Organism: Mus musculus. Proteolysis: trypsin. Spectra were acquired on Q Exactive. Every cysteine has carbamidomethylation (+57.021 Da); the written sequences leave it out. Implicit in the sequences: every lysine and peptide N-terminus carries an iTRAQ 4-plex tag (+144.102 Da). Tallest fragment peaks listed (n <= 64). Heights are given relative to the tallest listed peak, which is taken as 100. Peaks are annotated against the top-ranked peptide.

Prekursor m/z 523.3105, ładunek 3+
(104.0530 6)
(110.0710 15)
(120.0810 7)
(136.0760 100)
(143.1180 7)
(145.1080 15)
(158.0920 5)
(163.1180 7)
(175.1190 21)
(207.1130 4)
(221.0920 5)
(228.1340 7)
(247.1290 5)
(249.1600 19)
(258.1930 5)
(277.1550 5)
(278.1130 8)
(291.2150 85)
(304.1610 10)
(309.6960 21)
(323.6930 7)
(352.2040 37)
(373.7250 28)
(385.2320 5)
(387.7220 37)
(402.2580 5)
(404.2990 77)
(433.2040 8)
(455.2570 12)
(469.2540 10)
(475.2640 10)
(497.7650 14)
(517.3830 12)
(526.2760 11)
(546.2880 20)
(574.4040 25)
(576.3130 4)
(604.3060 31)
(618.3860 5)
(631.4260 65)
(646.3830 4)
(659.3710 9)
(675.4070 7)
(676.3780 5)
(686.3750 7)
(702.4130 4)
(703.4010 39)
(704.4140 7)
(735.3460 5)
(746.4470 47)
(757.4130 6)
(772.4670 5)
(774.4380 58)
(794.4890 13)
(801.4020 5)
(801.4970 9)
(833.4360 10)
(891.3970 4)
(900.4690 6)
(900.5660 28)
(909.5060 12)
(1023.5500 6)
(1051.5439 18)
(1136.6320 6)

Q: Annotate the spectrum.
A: 291.2150: y1, 404.2990: y2, 517.3830: y3, 574.4040: y4, 631.4260: y5, 794.4890: y6, 402.2580: b2, 646.3830: b4, 323.6930: b4++, 703.4010: b5, 352.2040: b5++, 774.4380: b6, 387.7220: b6++, 469.2540: b7++, 497.7650: b8++, 1051.5439: b9, 526.2760: b9++, 385.2320: b2-NH3, 686.3750: b5-NH3, 757.4130: b6-NH3, 618.3860: a4, 675.4070: a5, 746.4470: a6, 1023.5500: a9, 221.0920: internal YG, 228.1340: internal GGL, 278.1130: internal YGG, 120.0810: Imm-F, 136.0760: Imm-Y, 145.1080: whole tag

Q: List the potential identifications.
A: RTPFGAYGGLLK (very high, 99%)

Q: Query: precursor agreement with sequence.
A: -1.9 ppm, based on a calculated m/z of 523.3115.